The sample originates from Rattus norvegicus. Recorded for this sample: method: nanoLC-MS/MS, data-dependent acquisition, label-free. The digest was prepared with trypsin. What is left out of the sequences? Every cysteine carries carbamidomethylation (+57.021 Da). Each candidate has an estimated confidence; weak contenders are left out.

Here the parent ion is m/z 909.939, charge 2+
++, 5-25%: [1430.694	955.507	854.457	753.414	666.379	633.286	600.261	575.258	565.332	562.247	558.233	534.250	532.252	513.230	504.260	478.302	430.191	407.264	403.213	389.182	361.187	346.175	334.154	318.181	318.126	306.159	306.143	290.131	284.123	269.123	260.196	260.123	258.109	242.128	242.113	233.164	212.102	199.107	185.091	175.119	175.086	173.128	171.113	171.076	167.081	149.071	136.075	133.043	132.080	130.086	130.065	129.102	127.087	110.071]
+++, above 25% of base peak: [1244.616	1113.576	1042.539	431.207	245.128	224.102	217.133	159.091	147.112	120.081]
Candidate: [+43.0058]-TPFWMASTTSTSAFLK (0.90)
Modifications: carbamylation on the N-terminus; Formula: C83H123N19O25S; Monoisotopic mass: 1817.8658 Da; Bond coverage: 14 of 15; Source protein: Alpha-1B-glycoprotein (A1bg, Q9EPH1); Species: Rattus norvegicus; Order not fixed by the main ion series: T1-P2
Explained peaks: 120.081 imm F | 129.102 y1-H2O | 130.086 y1-NH3 | 147.112 y1 | 159.091 imm W | 217.133 int PF-CO | 224.102 b2-H2O | 242.113 b2 | 245.128 int PF | 260.123 int AST | 260.196 y2 | 290.131 int WM-CO | 306.143 int SAF | 306.159 int FW-CO | 318.126 int WM | 334.154 int FW | 361.187 a3 | 389.182 b3 | 407.264 y3 | 431.207 int PFW | 478.302 y4 | 562.247 int PFWM | 565.332 y5 | 575.258 b4 | 633.286 int PFWMA | 666.379 y6 | 753.414 y7 | 854.457 y8 | 955.507 y9 | 1042.539 y10 | 1113.576 y11 | 1244.616 y12 | 1430.694 y13